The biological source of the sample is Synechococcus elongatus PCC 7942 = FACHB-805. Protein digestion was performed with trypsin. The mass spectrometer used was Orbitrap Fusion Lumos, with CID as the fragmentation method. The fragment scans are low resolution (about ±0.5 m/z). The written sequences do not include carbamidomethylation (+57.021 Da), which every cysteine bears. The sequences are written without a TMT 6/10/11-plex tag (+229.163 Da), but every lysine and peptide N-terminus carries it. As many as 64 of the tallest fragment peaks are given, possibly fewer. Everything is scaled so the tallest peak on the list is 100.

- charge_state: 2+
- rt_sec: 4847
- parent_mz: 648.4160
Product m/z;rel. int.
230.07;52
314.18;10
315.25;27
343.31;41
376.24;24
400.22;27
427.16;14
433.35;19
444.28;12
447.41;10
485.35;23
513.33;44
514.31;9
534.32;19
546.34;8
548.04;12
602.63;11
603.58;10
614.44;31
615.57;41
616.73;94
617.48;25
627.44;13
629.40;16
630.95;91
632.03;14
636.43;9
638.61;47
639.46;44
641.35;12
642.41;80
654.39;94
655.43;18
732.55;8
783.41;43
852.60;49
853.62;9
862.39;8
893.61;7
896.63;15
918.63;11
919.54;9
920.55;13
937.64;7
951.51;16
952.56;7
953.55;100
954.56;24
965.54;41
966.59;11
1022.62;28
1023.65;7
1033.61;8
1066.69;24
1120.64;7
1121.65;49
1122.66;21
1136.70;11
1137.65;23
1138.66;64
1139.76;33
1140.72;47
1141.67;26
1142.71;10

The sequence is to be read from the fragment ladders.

With m/z 648.4160 and charge 2+, the precursor has a neutral mass of 1294.817 Da.

y ladder, starting at 19.018 for water plus a proton, read from the C-terminus:
y ion 444.28: +425.26 = a gap of unknown composition
y ion 654.39: +210.11 = a gap consistent with L/I + P
y ion 783.41: +129.02 = E
y ion 896.63: +113.22 = L/I
y ion 953.55: +56.92 = G
Subtracting the last y ion from MH+: 342.27 = L/I with the terminal +229.16

Reading the b ions from the N-terminus, with a proton (1.007) as the start:
b1 343.31: +342.30 = L/I with the terminal +229.16
b2 400.22: +56.91 = G
b3 513.33: +113.11 = L/I
b4 642.41: +129.08 = E
b6 852.60: +210.19 = a gap consistent with L/I + P
b7 965.54: +112.94 = L/I
b8 1022.62: +57.08 = G
b9 1121.65: +99.03 = V
MH+ - H2O - last b ion: 156.16 = R

Sequence with mass gaps: LGLE(210.19 Da)LGVR. Leu and Ile weigh the same, so both are written L.

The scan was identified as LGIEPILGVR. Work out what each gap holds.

PI accounts for the 210.19 gap (calc. 210.137).
Its calculated mass is 1294.818 Da, and the precursor gives 1294.817.

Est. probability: 99%
Fragment annotation:
- 314.18: y3-NH3
- 315.25: a1
- 343.31: b1
- 400.22: b2
- 444.28: y4
- 485.35: a3
- 513.33: b3
- 514.31: b3 M+1
- 636.43: y6-H2O
- 642.41: b4
- 654.39: y6
- 655.43: y6 M+1
- 783.41: y7
- 852.60: b6
- 853.62: b6 M+1
- 896.63: y8
- 937.64: a7
- 953.55: y9
- 954.56: y9 M+1
- 965.54: b7
- 966.59: b7 M+1
- 1022.62: b8
- 1023.65: b8 M+1
- 1121.65: b9
- 1122.66: b9 M+1